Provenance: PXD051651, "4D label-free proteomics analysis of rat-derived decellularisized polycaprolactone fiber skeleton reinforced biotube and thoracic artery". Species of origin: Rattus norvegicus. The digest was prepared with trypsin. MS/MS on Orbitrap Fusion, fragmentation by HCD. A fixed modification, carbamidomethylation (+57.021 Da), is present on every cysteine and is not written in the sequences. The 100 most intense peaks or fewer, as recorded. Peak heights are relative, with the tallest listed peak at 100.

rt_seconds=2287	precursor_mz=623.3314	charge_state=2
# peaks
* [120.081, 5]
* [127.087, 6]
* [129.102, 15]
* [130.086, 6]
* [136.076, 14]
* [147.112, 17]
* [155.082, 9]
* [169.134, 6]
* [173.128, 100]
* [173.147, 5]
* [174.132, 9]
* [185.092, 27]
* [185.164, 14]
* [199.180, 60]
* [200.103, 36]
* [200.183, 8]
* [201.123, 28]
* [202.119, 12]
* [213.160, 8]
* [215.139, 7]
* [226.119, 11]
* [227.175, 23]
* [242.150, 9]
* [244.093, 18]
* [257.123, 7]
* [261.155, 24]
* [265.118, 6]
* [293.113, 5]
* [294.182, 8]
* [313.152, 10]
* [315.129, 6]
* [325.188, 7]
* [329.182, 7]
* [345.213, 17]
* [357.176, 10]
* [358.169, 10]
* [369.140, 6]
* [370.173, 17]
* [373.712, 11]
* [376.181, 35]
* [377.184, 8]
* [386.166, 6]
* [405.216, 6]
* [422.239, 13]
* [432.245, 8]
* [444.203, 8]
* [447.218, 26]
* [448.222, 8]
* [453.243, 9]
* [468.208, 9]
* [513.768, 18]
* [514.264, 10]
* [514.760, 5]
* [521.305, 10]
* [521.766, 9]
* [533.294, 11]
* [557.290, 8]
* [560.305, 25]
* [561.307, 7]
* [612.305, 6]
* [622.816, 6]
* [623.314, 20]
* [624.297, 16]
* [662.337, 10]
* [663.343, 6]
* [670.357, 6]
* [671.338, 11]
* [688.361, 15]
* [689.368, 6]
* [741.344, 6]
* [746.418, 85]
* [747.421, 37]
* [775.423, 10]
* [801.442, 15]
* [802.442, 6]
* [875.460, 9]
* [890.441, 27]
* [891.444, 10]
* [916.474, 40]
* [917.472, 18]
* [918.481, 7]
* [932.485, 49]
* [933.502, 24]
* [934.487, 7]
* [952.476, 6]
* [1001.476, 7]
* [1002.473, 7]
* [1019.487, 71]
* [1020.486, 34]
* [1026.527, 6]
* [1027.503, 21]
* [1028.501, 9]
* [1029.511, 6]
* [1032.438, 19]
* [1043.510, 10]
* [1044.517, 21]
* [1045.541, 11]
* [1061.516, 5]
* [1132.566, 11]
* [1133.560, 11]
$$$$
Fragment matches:
- y1 +K, 147.112
- y3 +PT, 345.213
- y4 +S, 432.245
- y5 +T, 533.294
- y6 +E, 662.337
- y7 +L, 775.423
- y8 +D, 890.441
- y9 +E, 1019.487
- y10 +L, 1132.566
- b2 +LL, 227.175
- y1-H2O, 129.102
- y1-NH3, 130.086
- y9-H2O, 1001.476
- y9-NH3, 1002.473
- b4-H2O, 453.243
- a2, 199.180
- a2 iso1, 200.183
- y6 iso1, 663.343
- y8 iso1, 891.444
- y9 iso1, 1020.486
- y10 iso1, 1133.560
Candidate: LLEDLETSPTK 99%
Modifications: none; Elemental formula: C54H92N12O21; Calculated mass: 1244.6500 Da; Share of listed intensity explained: 24%; Backbone bonds with an ion: 9 of 10; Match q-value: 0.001; Observed mass: 1244.648 Da